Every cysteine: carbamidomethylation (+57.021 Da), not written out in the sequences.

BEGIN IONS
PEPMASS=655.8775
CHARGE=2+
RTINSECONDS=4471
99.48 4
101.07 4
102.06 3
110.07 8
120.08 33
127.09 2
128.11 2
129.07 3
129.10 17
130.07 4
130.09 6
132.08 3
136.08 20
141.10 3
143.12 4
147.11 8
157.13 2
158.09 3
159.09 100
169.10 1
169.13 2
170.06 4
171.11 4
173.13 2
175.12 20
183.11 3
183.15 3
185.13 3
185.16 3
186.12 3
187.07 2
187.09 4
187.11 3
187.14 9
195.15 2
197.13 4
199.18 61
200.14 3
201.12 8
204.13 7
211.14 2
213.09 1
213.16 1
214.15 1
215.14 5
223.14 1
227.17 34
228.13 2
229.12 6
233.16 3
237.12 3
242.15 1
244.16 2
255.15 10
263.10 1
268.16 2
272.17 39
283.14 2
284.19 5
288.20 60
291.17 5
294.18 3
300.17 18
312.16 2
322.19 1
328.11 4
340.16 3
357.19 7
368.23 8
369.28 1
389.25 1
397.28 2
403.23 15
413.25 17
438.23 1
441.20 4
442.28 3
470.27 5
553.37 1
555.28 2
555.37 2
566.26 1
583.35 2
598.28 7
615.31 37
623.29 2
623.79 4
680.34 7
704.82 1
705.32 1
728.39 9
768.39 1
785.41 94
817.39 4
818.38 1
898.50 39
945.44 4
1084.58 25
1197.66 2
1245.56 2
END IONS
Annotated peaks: y1 (175.12) | y2 (288.20) | y3 (403.23) | y5 (615.31) | y6 (728.39) | y7 (785.41) | y8 (898.50) | y9 (1084.58) | y10 (1197.66) | b2 (227.17) | b3 (413.25) | b5 (583.35) | y1-NH3 (158.09) | y5-NH3 (598.28) | y7-NH3 (768.39) | a2 (199.18) | internal IG-CO (143.12) | internal IG (171.11) | internal LP-CO (183.15) | internal DL-CO (201.12) | internal LP (211.14) | internal PD (213.09) | internal DL (229.12) | internal GLP (268.16) | internal LW-CO (272.17) | internal IGL (284.19) | internal LW (300.17) | internal PDD (328.11) | internal WIG (357.19) | internal LPDD (441.20) | internal LWIG (470.27) | Imm-W (159.09)
Peptide: ILWIGLPDDLR (99%)
Elemental formula: C62H99N15O16
Precursor error: +0.8 ppm
Matched intensity: 70%
Cleavages seen: 9 of 10
Source protein: Uncharacterized protein (PTTT1_LOCUS39256, A0A8J9X6T8)
Residues: 29-39
Neutral mass: 1309.740 Da
Order not fixed by the main ion series: P7-D8

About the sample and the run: The sample derives from Phaeodactylum tricornutum. Conditions of this sample: material: cells. Digested with trypsin. Instrument for these spectra: Q Exactive Plus.